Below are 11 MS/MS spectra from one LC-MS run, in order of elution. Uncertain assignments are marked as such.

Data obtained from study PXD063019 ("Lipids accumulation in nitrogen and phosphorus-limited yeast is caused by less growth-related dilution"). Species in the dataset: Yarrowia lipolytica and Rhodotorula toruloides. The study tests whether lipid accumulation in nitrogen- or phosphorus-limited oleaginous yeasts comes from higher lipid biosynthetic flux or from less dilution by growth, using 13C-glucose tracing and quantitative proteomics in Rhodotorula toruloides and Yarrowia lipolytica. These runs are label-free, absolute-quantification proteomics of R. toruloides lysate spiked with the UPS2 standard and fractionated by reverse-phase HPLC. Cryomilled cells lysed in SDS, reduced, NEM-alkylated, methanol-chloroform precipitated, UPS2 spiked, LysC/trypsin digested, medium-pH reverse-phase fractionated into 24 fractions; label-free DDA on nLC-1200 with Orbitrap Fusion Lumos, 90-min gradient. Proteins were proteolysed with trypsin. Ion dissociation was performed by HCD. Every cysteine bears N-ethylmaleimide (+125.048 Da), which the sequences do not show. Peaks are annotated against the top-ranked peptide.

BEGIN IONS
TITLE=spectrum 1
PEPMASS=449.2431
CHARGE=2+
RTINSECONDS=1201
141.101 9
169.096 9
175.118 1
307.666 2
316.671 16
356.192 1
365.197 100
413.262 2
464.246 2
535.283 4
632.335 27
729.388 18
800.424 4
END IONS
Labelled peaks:
* 175.118 = y1 +R
* 464.246 = y4 +TTS
* 632.335 = y6 +PA
* 316.671 = y6++
* 729.388 = y7 +P
* 365.197 = y7++
* 800.424 = y8 +A
* 169.096 = b2 +PA
* 535.283 = b6
* 307.666 = y6-H2O++
* 356.192 = y7-H2O++
* 141.101 = a2
Sequence: PAPPATTSR [almost certain, 99%]
Calculated monoisotopic mass: 896.4716 Da
Order not fixed by the main ion series: P4-A5, T7-S8

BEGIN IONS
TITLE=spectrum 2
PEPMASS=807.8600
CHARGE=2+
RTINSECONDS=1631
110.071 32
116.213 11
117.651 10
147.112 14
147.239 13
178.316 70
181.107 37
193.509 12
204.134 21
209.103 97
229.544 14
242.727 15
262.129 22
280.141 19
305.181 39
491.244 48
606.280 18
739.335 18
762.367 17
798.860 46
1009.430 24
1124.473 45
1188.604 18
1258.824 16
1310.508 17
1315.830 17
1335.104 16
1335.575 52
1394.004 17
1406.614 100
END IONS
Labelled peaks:
* 147.112 = y1 +K
* 204.134 = y2 +G
* 305.181 = y3 +T
* 491.244 = y5 +GE
* 762.367 = y8 +GVD
* 1335.575 = y13
* 1406.614 = y14 +A
* 739.335 = y15++ +A
* 209.103 = b2 +HA
* 280.141 = b3 +A
* 1124.473 = b11
* 262.129 = b3-H2O
* 181.107 = a2
* 798.860 = parent-H2O++
* 110.071 = H immonium
Sequence: HAAGEH(ox)SFGVDGETGK [more likely than not, 70%]

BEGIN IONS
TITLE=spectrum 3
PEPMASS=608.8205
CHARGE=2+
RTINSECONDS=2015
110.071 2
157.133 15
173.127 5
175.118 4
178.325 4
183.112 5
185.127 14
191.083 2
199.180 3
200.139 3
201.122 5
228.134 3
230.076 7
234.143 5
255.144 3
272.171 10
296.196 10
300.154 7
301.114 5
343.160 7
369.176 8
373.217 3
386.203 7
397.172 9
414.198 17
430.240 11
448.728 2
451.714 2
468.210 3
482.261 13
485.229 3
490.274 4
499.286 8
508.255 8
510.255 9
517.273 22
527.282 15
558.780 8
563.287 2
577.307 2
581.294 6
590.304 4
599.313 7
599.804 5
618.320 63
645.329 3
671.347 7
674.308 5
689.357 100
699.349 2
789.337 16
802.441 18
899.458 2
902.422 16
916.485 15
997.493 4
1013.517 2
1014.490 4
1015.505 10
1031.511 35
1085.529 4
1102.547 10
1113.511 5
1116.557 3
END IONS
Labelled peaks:
* 175.118 = y1 +R
* 272.171 = y2 +P
* 373.217 = y3 +T
* 430.240 = y4 +G
* 517.273 = y5 +S
* 618.320 = y6 +T
* 689.357 = y7 +A
* 802.441 = y8 +L
* 916.485 = y9 +N
* 1031.511 = y10 +D
* 1102.547 = y11 +A
* 185.127 = b2 +LA
* 300.154 = b3 +D
* 414.198 = b4 +N
* 527.282 = b5 +L
* 255.144 = y2-NH3
* 671.347 = y7-H2O
* 899.458 = y9-NH3
* 1014.490 = y10-NH3
* 1085.529 = y11-NH3
* 397.172 = b4-NH3
* 510.255 = b5-NH3
* 581.294 = b6-NH3
* 157.133 = a2
* 386.203 = a4
* 499.286 = a5
* 599.313 = parent-H2O++
* 599.804 = parent-NH3++
* 200.139 = int NL-CO
* 228.134 = int NL
* 230.076 = int DN
* 301.114 = int ADN
* 343.160 = int DNL
Sequence: LADNLATSGTPR isolated at M+1 [almost certain, 99%]
Calculated monoisotopic mass: 1214.6255 Da
Order not fixed by the main ion series: none

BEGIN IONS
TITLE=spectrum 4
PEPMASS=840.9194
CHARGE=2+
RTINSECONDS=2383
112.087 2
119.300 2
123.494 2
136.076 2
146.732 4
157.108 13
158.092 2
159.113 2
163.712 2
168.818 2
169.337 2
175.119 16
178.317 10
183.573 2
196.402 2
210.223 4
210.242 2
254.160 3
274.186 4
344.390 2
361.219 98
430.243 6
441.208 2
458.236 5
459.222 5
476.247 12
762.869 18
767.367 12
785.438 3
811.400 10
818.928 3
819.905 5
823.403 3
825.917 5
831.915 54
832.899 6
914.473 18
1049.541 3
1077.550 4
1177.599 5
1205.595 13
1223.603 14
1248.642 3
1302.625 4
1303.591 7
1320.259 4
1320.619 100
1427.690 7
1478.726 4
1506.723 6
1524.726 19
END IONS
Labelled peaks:
* 175.119 = y1 +R
* 274.186 = y2 +V
* 361.219 = y3 +S
* 476.247 = y4 +N(deam)
* 767.367 = y6 +YQ
* 1427.690 = y12
* 1524.726 = y13 +P
* 762.869 = y13++
* 254.160 = b2 +RP
* 785.438 = b7
* 914.473 = b8 +E
* 1205.595 = b10 +YQ
* 1320.619 = b11 +N(deam)
* 1506.723 = b13 +SV
* 157.108 = y1-H2O
* 158.092 = y1-NH3
* 458.236 = y4-H2O
* 459.222 = y4-NH3
* 1302.625 = b11-H2O
* 1303.591 = b11-NH3
* 1177.599 = a10
* 1478.726 = a13
* 831.915 = parent-H2O++
* 112.087 = R-NH3 immonium
* 136.076 = Y immonium
Sequence: RPPSAYIEYQN(deam)SVR [almost certain, 99%]
Calculated monoisotopic mass: 1679.8267 Da
Order not fixed by the main ion series: P3-I7, Y9-Q10

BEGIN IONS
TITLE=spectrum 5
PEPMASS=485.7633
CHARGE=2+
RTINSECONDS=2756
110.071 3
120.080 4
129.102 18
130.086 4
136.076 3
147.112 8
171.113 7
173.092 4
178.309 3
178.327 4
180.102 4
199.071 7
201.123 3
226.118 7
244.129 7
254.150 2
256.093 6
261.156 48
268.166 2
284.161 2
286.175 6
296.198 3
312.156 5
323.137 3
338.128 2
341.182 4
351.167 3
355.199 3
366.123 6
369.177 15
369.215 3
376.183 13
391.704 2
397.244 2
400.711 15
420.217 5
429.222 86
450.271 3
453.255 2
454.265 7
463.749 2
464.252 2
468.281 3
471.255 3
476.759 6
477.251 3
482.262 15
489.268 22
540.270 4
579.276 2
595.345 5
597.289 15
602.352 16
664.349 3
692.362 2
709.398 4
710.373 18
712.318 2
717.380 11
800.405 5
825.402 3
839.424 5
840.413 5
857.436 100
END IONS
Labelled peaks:
* 147.112 = y1 +K
* 261.156 = y2 +N
* 376.183 = y3 +D
* 489.268 = y4 +L
* 602.352 = y5 +I
* 717.380 = y6 +D
* 400.711 = y7++ +T(-h2o)
* 857.436 = y8 +G
* 429.222 = y8++
* 171.113 = b2 +IG
* 254.150 = b3 +T(-h2o)
* 369.177 = b4 +D
* 482.262 = b5 +I
* 595.345 = b6 +L
* 710.373 = b7 +D
* 129.102 = y1-H2O
* 130.086 = y1-NH3
* 244.129 = y2-NH3
* 471.255 = y4-H2O
* 391.704 = y7-H2O++
* 839.424 = y8-H2O
* 840.413 = y8-NH3
* 420.217 = y8-H2O++
* 351.167 = b4-H2O
* 464.252 = b5-H2O
* 692.362 = b7-H2O
* 341.182 = a4
* 454.265 = a5
* 476.759 = parent-H2O++
* 477.251 = parent-NH3++
* 199.071 = int T(-h2o)D
* 256.093 = int GT(-h2o)D
* 312.156 = int T(-h2o)DI
Sequence: IGT(-h2o)DILDNK [highly likely, 90%]
Calculated monoisotopic mass: 969.5131 Da
Order not fixed by the main ion series: none

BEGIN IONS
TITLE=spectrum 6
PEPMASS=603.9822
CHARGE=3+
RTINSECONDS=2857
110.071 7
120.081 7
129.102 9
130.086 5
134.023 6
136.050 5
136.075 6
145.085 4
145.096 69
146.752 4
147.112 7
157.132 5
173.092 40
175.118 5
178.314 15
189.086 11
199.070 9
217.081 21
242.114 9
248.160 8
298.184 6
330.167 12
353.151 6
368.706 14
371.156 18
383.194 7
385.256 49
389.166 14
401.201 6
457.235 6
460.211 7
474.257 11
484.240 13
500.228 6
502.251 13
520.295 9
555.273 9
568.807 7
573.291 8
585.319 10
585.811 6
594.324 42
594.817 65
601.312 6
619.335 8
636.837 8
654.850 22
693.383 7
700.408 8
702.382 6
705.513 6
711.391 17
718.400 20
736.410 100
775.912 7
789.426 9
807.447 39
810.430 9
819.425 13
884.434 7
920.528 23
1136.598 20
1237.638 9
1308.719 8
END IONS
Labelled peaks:
* 175.118 = y1 +R
* 385.256 = y3 +PI
* 736.410 = y6 +PTH(ox)
* 368.706 = y6++
* 807.447 = y7 +A
* 920.528 = y8 +L
* 1136.598 = y10 +SE
* 568.807 = y10++
* 1237.638 = y11 +T
* 619.335 = y11++
* 654.850 = y12++ +A
* 711.391 = y13++ +I
* 775.912 = y14++ +E
* 819.425 = y15++ +S
* 173.092 = b2 +TA
* 389.166 = b4 +SE
* 502.251 = b5 +I
* 573.291 = b6 +A
* 718.400 = y6-H2O
* 789.426 = y7-H2O
* 702.382 = y13-H2O++
* 810.430 = y15-H2O++
* 242.114 = b3-H2O
* 371.156 = b4-H2O
* 484.240 = b5-H2O
* 555.273 = b6-H2O
* 145.096 = a2
* 474.257 = a5
* 189.086 = int TS
* 199.070 = int SE-H2O
* 217.081 = int SE
* 330.167 = int SEI
* 401.201 = int ASEI
* 110.071 = H immonium
Sequence: TASEIATSELAPTH(ox)PIR [more likely than not, 70%] / TASEIATSELAP(ox)THPIR [less likely, 5%]
These differ only in where the modification sits.

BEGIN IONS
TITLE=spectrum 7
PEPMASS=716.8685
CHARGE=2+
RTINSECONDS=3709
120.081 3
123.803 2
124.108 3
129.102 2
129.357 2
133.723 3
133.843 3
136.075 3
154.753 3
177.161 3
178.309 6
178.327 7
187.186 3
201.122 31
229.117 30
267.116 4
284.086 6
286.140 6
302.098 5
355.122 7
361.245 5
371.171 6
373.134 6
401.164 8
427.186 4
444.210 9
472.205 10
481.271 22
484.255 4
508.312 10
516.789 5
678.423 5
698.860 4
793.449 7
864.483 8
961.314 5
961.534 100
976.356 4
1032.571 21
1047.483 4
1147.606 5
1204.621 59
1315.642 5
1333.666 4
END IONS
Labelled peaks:
* 361.245 = y3 +TIK
* 508.312 = y4 +F
* 678.423 = y6 +AV
* 793.449 = y7 +D
* 864.483 = y8 +A
* 961.534 = y9 +P
* 481.271 = y9++
* 1032.571 = y10 +A
* 516.789 = y10++
* 1147.606 = y11 +D
* 1204.621 = y12 +G
* 1333.666 = y13 +E
* 229.117 = b2 +VE
* 286.140 = b3 +G
* 401.164 = b4 +D
* 472.205 = b5 +A
* 129.102 = y1-H2O
* 1315.642 = y13-H2O
* 201.122 = a2
* 444.210 = a5
* 284.086 = int EGD-H2O
* 302.098 = int EGD
* 373.134 = int EGDA
* 120.081 = F immonium
Sequence: VEGDAPADAVFTIK [almost certain, 99%]
Calculated monoisotopic mass: 1431.7246 Da
Order not fixed by the main ion series: A9-V10, T12-K14

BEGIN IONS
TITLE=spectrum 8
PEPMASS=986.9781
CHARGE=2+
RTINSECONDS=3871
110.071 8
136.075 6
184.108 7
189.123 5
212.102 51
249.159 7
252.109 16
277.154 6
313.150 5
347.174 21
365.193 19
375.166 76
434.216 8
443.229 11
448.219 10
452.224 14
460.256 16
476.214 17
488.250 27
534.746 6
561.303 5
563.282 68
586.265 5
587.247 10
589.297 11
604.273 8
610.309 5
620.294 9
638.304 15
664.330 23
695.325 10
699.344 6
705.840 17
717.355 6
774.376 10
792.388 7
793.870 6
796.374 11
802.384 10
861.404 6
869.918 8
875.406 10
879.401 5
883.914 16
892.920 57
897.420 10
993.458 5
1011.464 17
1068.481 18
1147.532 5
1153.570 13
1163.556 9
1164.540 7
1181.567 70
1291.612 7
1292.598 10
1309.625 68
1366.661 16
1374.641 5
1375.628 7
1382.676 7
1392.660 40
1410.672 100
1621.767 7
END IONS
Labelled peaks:
* 189.123 = y2 +IG
* 563.282 = y5 +PNY
* 664.330 = y6 +T
* 792.388 = y7 +Q
* 252.109 = b2 +HN
* 365.193 = b3 +I
* 452.224 = b4 +S
* 638.304 = b5 +W
* 695.325 = b6 +G
* 796.374 = b7 +T
* 897.420 = b8 +T
* 1011.464 = b9 +N
* 1068.481 = b10 +G
* 534.746 = b10++
* 1181.567 = b11 +I
* 1309.625 = b12 +Q
* 1410.672 = b13 +T
* 705.840 = b13++
* 1621.767 = b15 +PN
* 892.920 = b16++ +Y
* 448.219 = y4-H2O
* 774.376 = y7-H2O
* 434.216 = b4-H2O
* 620.294 = b5-H2O
* 879.401 = b8-H2O
* 993.458 = b9-H2O
* 1163.556 = b11-H2O
* 1164.540 = b11-NH3
* 1291.612 = b12-H2O
* 1292.598 = b12-NH3
* 1392.660 = b13-H2O
* 802.384 = b15-H2O++
* 883.914 = b16-H2O++
* 610.309 = a5
* 1153.570 = a11
* 1382.676 = a13
* 184.108 = int PN-CO
* 212.102 = int PN
* 249.159 = int YI-CO
* 277.154 = int YI
* 313.150 = int TPN
* 375.166 = int PNY
* 476.214 = int TPNY
* 488.250 = int PNYI
* 110.071 = H immonium
* 136.075 = Y immonium
Sequence: HNISWGTTNGIQTPNYIG [almost certain, 99%]
Calculated monoisotopic mass: 1971.9439 Da
Order not fixed by the main ion series: H1-N2, P14-N15, I17-G18

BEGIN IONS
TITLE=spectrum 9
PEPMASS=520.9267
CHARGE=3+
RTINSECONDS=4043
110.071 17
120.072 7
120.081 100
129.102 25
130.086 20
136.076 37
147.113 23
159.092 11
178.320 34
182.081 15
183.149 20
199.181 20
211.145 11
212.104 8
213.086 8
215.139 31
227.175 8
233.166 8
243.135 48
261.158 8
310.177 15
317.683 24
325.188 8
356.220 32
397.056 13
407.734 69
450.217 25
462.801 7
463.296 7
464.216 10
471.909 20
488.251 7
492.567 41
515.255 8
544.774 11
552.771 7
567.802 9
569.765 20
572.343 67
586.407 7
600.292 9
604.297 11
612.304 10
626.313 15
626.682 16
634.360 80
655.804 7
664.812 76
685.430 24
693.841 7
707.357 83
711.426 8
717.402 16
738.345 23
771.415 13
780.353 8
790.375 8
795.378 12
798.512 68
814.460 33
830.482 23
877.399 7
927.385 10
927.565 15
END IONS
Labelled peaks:
* 147.113 = y1 +K
* 310.177 = y2 +Y
* 634.360 = y5 +PNI
* 317.683 = y5++
* 771.415 = y6 +H
* 544.774 = y8++ +MW
* 600.292 = y9++ +E(-h2o)
* 707.357 = y11++ +LT
* 471.909 = y11+++
* 261.158 = b2 +FL
* 790.375 = b6
* 464.216 = b7++ +H
* 569.765 = b9++ +PN
* 626.313 = b10++ +I
* 129.102 = y1-H2O
* 130.086 = y1-NH3
* 233.166 = a2
* 515.255 = parent-NH3+++
* 325.188 = int PNI
* 488.251 = int PNIY
* 110.071 = H immonium
* 120.081 = F immonium
* 136.076 = Y immonium
* 159.092 = W immonium
Sequence: FLTE(-h2o)MWHPNIYK [more likely than not, 65%] / FLT(-h2o)EMWHPNIYK [less likely, 20%]
These differ only in where the modification sits.

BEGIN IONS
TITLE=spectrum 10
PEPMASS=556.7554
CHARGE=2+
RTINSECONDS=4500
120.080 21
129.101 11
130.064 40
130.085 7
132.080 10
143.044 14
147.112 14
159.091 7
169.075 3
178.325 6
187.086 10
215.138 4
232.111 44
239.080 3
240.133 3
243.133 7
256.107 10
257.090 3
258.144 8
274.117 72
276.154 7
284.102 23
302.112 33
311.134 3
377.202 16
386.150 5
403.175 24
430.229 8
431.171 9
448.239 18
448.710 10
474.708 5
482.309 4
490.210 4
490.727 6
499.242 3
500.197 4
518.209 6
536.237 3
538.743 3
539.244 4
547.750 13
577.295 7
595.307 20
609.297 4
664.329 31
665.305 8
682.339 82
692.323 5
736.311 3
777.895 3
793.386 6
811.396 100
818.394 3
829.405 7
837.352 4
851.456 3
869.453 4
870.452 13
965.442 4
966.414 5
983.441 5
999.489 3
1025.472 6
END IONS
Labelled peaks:
* 147.112 = y1 +K
* 276.154 = y2 +E
* 377.202 = y3 +T
* 448.239 = y4 +A
* 595.307 = y5 +F
* 664.329 = y6 +S(-h2o)
* 811.396 = y7 +F
* 499.242 = y8++ +W
* 302.112 = b2 +DW
* 518.209 = b4 +FS(-h2o)
* 736.311 = b6 +FA
* 837.352 = b7 +T
* 129.101 = y1-H2O
* 130.085 = y1-NH3
* 258.144 = y2-H2O
* 430.229 = y4-H2O
* 577.295 = y5-H2O
* 793.386 = y7-H2O
* 490.727 = y8-NH3++
* 284.102 = b2-H2O
* 431.171 = b3-H2O
* 500.197 = b4-H2O
* 274.117 = a2
* 490.210 = a4
* 547.750 = parent-H2O++
* 403.175 = int WFS(-h2o)
* 120.080 = F immonium
* 159.091 = W immonium
Sequence: DWFS(-h2o)FATEK [less likely, 35%]

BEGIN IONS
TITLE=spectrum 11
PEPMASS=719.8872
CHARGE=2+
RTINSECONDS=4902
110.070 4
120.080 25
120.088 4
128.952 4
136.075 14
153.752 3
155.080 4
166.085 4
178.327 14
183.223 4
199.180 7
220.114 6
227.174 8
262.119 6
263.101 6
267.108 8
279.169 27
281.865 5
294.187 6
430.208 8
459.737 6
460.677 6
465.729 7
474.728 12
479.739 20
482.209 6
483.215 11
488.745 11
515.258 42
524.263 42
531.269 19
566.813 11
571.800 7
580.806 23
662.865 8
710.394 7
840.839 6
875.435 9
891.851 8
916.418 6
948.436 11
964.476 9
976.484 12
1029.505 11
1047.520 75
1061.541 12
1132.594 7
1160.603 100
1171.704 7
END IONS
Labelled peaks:
* 166.085 = y1 +F
* 279.169 = y2 +I
* 875.435 = b8
* 976.484 = b9 +T
* 488.745 = b9++
* 1047.520 = b10 +A
* 524.263 = b10++
* 1160.603 = b11 +L
* 580.806 = b11++
* 479.739 = b9-H2O++
* 1029.505 = b10-H2O
* 515.258 = b10-H2O++
* 571.800 = b11-H2O++
* 199.180 = int LI-CO
* 227.174 = int LI
* 110.070 = H immonium
* 120.080 = F immonium
Sequence: VPHNEQGLTALIF [highly likely, 85%]
Calculated monoisotopic mass: 1437.7616 Da
Order not fixed by the main ion series: V1-L8